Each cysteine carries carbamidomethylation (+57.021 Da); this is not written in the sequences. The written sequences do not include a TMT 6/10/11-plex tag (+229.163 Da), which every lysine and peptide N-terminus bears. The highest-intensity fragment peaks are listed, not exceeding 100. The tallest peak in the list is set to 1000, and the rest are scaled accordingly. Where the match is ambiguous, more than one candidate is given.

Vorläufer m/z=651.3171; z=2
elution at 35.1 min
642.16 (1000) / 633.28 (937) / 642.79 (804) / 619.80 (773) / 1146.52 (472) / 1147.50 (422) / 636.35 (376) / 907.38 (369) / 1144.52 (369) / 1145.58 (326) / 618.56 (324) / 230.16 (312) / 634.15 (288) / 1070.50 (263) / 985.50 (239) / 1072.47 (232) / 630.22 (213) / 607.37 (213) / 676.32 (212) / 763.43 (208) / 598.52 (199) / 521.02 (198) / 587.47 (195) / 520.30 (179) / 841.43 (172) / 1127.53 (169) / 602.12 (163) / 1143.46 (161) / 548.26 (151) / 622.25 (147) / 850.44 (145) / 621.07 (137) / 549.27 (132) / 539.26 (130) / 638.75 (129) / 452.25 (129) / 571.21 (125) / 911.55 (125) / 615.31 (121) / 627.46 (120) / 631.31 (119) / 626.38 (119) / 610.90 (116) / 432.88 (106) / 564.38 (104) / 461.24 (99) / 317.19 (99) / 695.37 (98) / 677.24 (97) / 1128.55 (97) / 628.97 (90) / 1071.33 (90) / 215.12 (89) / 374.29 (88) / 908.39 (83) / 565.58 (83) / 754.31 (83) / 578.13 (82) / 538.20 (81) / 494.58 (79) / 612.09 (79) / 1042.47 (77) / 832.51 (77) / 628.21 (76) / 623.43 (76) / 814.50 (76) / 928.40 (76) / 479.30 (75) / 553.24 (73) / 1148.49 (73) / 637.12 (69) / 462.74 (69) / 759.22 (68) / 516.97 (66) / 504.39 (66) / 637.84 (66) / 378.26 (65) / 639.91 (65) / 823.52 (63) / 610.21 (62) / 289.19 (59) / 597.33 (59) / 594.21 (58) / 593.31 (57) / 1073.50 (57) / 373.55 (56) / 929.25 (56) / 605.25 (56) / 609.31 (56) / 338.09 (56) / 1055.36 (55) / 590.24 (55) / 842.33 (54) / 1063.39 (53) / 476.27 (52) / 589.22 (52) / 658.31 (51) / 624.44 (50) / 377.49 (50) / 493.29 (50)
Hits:
* SGSSQSSGYGR - very high, 99%
Molecular formula: C49[13C]4H85N16[15N]O21; Error: -1.1 ppm; Intensity explained: 30%; Bond coverage: 10 of 10; Species: Homo sapiens; Precursor neutral mass: 1300.620 Da; Residues the ladder does not order: none
Labelled peaks: 215.12 [y2-NH3], 289.19 [a1], 317.19 [b1], 374.29 [b2], 452.25 [y4], 461.24 [b3], 493.29 [y10++], 520.30 [a4], 539.26 [y5], 548.26 [b4], 609.31 [y6-NH3], 626.38 [y6], 642.16 [p-H2O++], 658.31 [b5-H2O], 676.32 [b5], 677.24 [b5 isotope], 754.31 [y7], 763.43 [b6], 832.51 [b7-H2O], 841.43 [y8], 842.33 [y8 isotope], 850.44 [b7], 907.38 [b8], 908.39 [b8 isotope], 928.40 [y9], 929.25 [y9 isotope], 985.50 [y10], 1070.50 [b9], 1071.33 [b9 isotope], 1127.53 [b10], 1128.55 [b10 isotope]

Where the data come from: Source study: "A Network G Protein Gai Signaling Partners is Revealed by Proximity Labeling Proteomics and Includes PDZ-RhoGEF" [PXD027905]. The specimen is from Homo sapiens. Digestion: trypsin. The mass spectrometer used was Orbitrap Fusion, with CID as the fragmentation method. Expect fragment mass errors of up to 0.5 m/z.